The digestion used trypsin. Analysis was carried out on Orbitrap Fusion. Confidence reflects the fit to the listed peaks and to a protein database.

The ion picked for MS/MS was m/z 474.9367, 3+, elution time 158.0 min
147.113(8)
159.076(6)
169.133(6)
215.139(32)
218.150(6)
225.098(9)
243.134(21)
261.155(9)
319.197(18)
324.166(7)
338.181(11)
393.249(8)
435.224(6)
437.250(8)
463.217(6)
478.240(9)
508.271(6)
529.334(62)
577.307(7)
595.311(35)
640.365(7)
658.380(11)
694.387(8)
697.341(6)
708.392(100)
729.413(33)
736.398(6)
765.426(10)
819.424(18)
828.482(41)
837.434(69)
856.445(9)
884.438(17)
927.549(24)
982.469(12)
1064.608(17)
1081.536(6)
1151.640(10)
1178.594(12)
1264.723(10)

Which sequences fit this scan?
1. GTLSHVVAEPITAK | 99%

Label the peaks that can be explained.
147.113 -> y1, 159.076 -> b2, 215.139 -> internal-TL, 218.150 -> y2, 225.098 -> internal-SH, 319.197 -> y3, 324.166 -> internal-SHV, 338.181 -> internal-LSH, 437.250 -> internal-LSHV, 478.240 -> b5-18, 529.334 -> y5, 577.307 -> b6-18, 640.365 -> y6-18, 658.380 -> y6, 694.387 -> b7, 729.413 -> y7, 765.426 -> b8, 828.482 -> y8, 927.549 -> y9, 1064.608 -> y10, 1151.640 -> y11, 1264.723 -> y12

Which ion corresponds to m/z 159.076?
That peak, m/z 159.076, is b2: the first 2 residues (GT), charge 1+.

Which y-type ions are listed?
y1, y2, y3, y5, y6, y7, y8, y9, y10, y11 and y12.

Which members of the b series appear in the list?
b2, b7 and b8.

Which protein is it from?
Large ribosomal subunit protein uL6 (rplF, A0A0V8RY56), residues 31 to 44.